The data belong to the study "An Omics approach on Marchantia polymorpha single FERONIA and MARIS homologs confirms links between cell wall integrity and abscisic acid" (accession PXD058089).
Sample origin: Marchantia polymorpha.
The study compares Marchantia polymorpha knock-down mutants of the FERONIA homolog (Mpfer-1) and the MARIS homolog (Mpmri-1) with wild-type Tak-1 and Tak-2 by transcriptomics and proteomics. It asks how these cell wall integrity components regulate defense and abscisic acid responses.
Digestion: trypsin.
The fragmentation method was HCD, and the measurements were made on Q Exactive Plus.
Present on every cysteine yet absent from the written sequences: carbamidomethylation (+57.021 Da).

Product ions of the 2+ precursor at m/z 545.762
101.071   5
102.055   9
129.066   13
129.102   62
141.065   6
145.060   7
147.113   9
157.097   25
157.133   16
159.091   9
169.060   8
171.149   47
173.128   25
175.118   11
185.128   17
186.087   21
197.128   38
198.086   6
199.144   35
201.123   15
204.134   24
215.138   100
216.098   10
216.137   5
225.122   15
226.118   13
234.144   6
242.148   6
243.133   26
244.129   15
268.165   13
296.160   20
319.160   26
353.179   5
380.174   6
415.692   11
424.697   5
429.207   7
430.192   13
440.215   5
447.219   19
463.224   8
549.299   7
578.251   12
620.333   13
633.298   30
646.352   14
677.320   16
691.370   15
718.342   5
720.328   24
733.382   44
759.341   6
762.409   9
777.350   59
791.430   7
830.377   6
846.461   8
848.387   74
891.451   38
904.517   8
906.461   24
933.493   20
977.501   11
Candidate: ELAGSWQDGK (prob. 99%)
Calculated monoisotopic mass: 1089.5091 Da; Share of listed intensity explained: 55%; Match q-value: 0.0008
Annotated peaks: 215.14 [a2], 848.39 [y8], 129.10 [y1-H2O], 777.35 [y7], 633.30 [y5], 319.16 [y3], 243.13 [b2], 720.33 [y6], 204.13 [y2], 296.16 [b3-H2O], 447.22 [y4], 185.13 [internal LA], 157.13 [internal LA-CO], 225.12 [b2-H2O], 430.19 [y4-NH3], 129.07 [internal AG], 415.69 [y8-H2O 2+], 216.10 [internal AGS], 147.11 [y1], 159.09 [imm W], 102.06 [a1], 429.21 [y4-H2O], 145.06 [internal GS], 759.34 [y7-H2O], 198.09 [internal AGS-H2O], 242.15 [internal LAG], 830.38 [y8-H2O], 380.17 [y7-H2O 2+], 101.07 [imm Q], 353.18 [b4-H2O], 424.70 [y8 2+], 440.22 [b5-H2O]
Looks chimeric with: VVLTVDNSSR (2+), giving 175.12 [y1], 199.14 [b2], 463.22 [y4], 578.25 [y5], 677.32 [y6], 891.45 [y8]